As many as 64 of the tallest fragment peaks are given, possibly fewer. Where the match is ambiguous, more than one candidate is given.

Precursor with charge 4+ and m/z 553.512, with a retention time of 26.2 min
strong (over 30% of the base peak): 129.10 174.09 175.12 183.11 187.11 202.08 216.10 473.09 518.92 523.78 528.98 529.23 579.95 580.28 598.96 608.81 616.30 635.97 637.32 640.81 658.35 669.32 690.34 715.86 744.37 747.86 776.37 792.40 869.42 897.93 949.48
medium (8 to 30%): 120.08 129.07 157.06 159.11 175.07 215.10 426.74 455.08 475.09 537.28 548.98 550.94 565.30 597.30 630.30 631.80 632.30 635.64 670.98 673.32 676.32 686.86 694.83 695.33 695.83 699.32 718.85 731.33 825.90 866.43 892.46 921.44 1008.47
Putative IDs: {"NSSQGSVD[Carbamidomethyl]VSM[Oxidation]GHSSFISRR": "70%", "something unlisted": "30%"}
Observed mass: 2210.019 Da
What each peak is:
175.12 → y1
426.74 → y7++
523.78 → y9++
597.30 → y10++
640.81 → y11++
690.34 → y12++
776.37 → y13++
825.90 → y14++
550.94 → y14+++
869.42 → y15++
579.95 → y15+++
897.93 → y16++
598.96 → y16+++
202.08 → b2
565.30 → y10-CH4SO++
608.81 → y11-CH4SO++
631.80 → y11-H2O++
632.30 → y11-NH3++
658.35 → y12-CH4SO++
744.37 → y13-CH4SO++
174.09 → a2
120.08 → imm F
580.28 → y15+++ iso1

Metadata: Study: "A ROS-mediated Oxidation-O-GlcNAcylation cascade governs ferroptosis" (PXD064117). Origin (species): Homo sapiens. The peptides result from digestion with trypsin. Instrument: Orbitrap Fusion Lumos (fragmentation by HCD).